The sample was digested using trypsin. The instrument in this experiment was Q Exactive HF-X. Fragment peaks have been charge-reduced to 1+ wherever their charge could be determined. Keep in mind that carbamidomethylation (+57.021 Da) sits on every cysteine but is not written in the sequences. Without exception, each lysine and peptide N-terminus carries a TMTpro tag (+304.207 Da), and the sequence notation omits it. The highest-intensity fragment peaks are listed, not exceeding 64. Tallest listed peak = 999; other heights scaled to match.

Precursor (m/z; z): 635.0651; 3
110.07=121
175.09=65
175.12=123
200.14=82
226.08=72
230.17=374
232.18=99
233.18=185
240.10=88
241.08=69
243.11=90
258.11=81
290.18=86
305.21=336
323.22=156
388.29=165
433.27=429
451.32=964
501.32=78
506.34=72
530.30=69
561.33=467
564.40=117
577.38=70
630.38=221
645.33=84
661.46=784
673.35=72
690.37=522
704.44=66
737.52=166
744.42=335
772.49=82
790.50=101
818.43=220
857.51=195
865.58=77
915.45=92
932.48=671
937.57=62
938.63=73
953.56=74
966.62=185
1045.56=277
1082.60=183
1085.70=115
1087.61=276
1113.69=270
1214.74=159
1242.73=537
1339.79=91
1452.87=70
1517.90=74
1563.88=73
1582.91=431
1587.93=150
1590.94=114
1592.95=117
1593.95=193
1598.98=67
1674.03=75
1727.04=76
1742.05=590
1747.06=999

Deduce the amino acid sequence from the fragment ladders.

The precursor is at m/z 635.0651, its charge is 3+, and its neutral mass is 1902.173 Da.

y series from the C-terminal end, starting value H2O + H+ (19.018):
y1 451.32: +432.30 = K(+304.21)
y2 564.40: +113.08 = L/I
y3 661.46: +97.06 = P
y4 790.50: +129.04 = E
y5 937.57: +147.07 = F
From: last y ion; to: whole peptide (MH+); difference: 965.61 = an open gap

Beginning at a proton (1.007), read the b ions from the N-terminus:
b1 737.52: +736.51 = K(+304.21) with the terminal +304.21
b2 865.58: +128.06 = Q
b3 966.62: +101.04 = T
b4 1113.69: +147.07 = F
b5 1242.73: +129.04 = E
b6 1339.79: +97.06 = P
b7 1452.87: +113.08 = L/I
From the last b ion up to MH+ less water: 432.30 = K(+304.21)

The peptide that matches is KQTFEPLK, with a calculated mass of 1902.176 Da. Note that the steps do not separate L from I.

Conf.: high
Interpreted peaks: 451.32: y1 | 661.46: y3 | 1242.73: b5 | 305.21: whole tag | 1113.69: b4 | 966.62: b3 | 737.52: b1 | 1214.74: a5 | 564.40: y2 | 1085.70: a4 | 790.50: y4 | 1339.79: b6 | 772.49: y4-H2O | 865.58: b2 | 938.63: a3 | 1452.87: b7 | 937.57: y5